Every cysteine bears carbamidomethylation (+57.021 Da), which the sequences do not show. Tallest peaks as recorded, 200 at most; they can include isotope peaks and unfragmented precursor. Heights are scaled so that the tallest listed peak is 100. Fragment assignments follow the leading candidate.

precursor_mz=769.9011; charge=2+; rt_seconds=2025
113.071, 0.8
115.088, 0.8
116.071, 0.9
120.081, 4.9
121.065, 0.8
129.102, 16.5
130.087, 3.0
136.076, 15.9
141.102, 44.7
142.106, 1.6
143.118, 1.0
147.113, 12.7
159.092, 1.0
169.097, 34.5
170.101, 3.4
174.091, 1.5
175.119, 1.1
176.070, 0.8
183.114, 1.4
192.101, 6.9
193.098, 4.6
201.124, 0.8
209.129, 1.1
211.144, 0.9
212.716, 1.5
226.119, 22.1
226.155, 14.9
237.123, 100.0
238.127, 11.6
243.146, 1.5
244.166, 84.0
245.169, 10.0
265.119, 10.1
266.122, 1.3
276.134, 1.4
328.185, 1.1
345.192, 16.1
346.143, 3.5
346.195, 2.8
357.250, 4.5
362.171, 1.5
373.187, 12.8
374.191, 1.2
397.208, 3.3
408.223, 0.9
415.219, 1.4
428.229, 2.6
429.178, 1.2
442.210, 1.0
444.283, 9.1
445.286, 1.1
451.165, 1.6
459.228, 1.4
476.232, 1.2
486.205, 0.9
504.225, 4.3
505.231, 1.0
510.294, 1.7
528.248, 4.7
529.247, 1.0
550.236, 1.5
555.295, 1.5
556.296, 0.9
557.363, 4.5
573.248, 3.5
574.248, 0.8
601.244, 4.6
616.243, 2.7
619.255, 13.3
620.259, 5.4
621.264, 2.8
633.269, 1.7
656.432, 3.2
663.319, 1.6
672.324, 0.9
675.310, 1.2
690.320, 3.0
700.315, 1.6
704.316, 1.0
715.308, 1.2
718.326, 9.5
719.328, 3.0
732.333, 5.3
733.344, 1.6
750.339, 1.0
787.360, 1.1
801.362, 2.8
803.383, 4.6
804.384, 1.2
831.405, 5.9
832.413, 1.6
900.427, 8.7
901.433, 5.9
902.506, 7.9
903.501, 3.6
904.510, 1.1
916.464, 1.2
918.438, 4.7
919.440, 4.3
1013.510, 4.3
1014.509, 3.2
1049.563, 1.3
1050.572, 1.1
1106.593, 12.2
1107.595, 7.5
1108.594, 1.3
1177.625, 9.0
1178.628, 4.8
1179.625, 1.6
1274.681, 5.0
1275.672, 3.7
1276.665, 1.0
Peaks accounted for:
237.12 a2
244.17 y2
141.10 int(PA-CO)
169.10 int(PA)
226.12 int(PAG)
129.10 y1-H2O
136.08 immonium Y
226.16 y2-H2O
619.26 int(PAGFMD)
373.19 int(PAGF)
147.11 y1
1106.59 y10
238.13 a2+i
265.12 b2
245.17 y2+i
444.28 y4
1177.63 y11
902.51 y8
1107.60 y10+i
620.26 int(PAGFMD)+i
1274.68 y12
120.08 immonium F
1178.63 y11+i
357.25 y3
557.36 y5
504.23 int(PAGFM)
903.50 y8+i
346.14 int(MDV)
170.10 int(PA)+i
656.43 y6
130.09 y1-NH3
621.26 int(PAGFMD)+2i
142.11 int(PA-CO)+i
1179.63 y11+2i
451.17 int(GFMD)
362.17 b3
276.13 int(AGF)
415.22 int(DVIS)
459.23 int(MDVI)
183.11 int(IS-H2O)
1108.59 y10+2i
1049.56 y9
266.12 b2+i
374.19 int(PAGF)+i
904.51 y8+2i
328.19 int(DVI)
1050.57 y9+i
445.29 y4+i
505.23 int(PAGFM)+i
211.14 int(IP)
201.12 int(IS)
Matches: {"TYPAGFMDVISIPK": 0.99}
Modified residues: none
Mass error: +1.7 ppm
Share of listed intensity explained: 76%
Bond coverage: 11 of 13
Measured neutral mass: 1537.788 Da

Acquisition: Protein digestion was performed with trypsin. Run on Q Exactive.